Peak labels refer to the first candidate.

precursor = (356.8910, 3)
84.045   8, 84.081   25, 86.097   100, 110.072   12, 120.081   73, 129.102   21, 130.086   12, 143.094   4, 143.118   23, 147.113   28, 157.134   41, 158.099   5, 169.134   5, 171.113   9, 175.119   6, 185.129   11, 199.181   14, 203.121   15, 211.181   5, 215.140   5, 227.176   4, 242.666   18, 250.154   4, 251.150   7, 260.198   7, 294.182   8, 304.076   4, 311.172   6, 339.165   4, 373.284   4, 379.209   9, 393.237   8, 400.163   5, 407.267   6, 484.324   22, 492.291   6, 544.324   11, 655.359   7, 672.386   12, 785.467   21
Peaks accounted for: 147.113 (y(1) +K) | 294.182 (y(2) +F) | 407.267 (y(3) +L) | 544.324 (y(4) +H) | 672.386 (y(5) +Q) | 785.467 (y(6) +L) | 393.237 (y(6)^2) | 171.113 (b(2) +VA) | 129.102 (y(1)-H2O) | 130.086 (y(1)-NH3) | 655.359 (y(5)-NH3) | 143.118 (a(2)) | 157.134 (internal-AI-CO) | 185.129 (internal-AI) | 199.181 (internal-IL-CO) | 227.176 (internal-IL) | 251.150 (internal-HL) | 379.209 (internal-LQH) | 492.291 (internal-ILQH) | 84.045 (imm(Q-NH3)) | 84.081 (imm(K-NH3)) | 86.097 (imm(L/I)) | 110.072 (imm(H)) | 120.081 (imm(F))
Ranked matches: {"VAILQHLFK": 0.99}
Calculated monoisotopic mass: 1067.6492 Da; Intensity explained: 80%; Bonds covered: 7 of 8; Neutral mass: 1067.651 Da; Stretches of unproven order: V1-A2

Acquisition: Species sampled: Maribacter sp. MAR_2009_72. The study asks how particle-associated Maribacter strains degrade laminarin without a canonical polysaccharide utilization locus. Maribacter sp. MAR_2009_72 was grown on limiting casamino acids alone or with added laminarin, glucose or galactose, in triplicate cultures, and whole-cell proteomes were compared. Conditions of this sample: strain: MAR_2009_72 (DSM 29384); material: cells; medium: HaHa_100V with 0.3 g/L casamino acids; treatment: galactose; dose: 2 g/L; time: harvest at OD600 0.25. Digestion: trypsin. Mass spectrometer Q Exactive HF, fragmentation HCD.